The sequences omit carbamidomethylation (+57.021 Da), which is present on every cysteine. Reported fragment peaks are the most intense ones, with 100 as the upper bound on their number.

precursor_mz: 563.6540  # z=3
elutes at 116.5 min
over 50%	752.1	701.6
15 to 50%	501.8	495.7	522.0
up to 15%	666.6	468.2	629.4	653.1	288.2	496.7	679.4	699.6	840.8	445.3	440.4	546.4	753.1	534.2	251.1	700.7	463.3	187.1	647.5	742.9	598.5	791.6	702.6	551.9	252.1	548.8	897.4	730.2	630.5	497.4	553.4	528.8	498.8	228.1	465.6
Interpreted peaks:
679.4 y6
522.0 y9++ +LHL
653.1 y11++ +FD
701.6 y12++ +P
468.2 y12+++
752.1 y13++ +T
501.8 y13+++
288.2 b3 +SVT
495.7 y13-H2O+++
629.4 b6-H2O
440.4 b8-H2O++
630.5 b6-H2O isotope
Candidate peptides:
1) SVTPFDLHLISINPK(+8) | confident, 99%
PTMs: a heavy SILAC label on K15
Chemical formula: C72[13C]6H125N17[15N]2O22
Calculated mass: 1687.9389 Da
Backbone bonds with an ion: 5 of 14
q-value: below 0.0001
Source protein: Proline--tRNA ligase (proS, A6QGG3)
Order not shown by the fragments: S1-V2, F5-D6, L7-L9, I10-K15

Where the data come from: Sample origin: Staphylococcus aureus subsp. aureus str. Newman. Proteolysis was carried out with trypsin. Fragmentation was done with CID. Fragment masses are of low resolution, good to about 0.5 m/z.